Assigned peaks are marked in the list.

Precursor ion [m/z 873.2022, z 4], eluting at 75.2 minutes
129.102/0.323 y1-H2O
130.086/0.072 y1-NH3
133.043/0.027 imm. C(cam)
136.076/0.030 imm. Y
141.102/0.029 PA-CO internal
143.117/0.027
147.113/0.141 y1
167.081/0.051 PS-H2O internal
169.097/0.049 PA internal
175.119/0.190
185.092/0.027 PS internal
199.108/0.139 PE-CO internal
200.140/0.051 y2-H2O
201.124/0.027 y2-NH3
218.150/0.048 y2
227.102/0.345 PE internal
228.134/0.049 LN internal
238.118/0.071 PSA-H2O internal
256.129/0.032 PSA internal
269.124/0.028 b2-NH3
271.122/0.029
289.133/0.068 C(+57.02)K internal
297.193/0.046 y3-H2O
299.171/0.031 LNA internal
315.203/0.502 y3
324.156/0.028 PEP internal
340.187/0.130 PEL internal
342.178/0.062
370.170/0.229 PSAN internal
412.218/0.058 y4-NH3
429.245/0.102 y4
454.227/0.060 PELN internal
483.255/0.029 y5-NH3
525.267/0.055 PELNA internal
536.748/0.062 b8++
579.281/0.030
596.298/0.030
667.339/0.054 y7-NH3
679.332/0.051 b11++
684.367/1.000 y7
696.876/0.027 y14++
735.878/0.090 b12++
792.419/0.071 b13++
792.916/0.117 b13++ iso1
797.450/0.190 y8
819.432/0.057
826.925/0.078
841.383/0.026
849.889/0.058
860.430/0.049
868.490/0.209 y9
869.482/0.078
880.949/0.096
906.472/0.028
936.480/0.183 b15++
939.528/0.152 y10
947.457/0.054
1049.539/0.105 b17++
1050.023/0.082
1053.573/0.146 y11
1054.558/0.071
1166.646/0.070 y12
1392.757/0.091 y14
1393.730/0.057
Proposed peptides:
1) ERYQSHRDTIALLC(+57.02)KPEPELNAAIPSANPAK	almost certain, 99%
Modifications: carbamidomethylation on C14
Calculated mass: 3488.7834 Da
Protein's organism: Mus musculus
Residues the ladder does not order: E1-D8, T9-A11, C14-K15, P16-E17, P18-E19, P25-A27

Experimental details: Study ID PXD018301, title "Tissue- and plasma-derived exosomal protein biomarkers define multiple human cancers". Organisms in this study: Homo sapiens and Mus musculus. The sample: strain: Pan02 (pancreatic cancer cell line); material: exosomes from cell culture supernatant; extract: sequential ultracentrifugation, tryptic digest. Digestion: trypsin. Ions fragmented via HCD.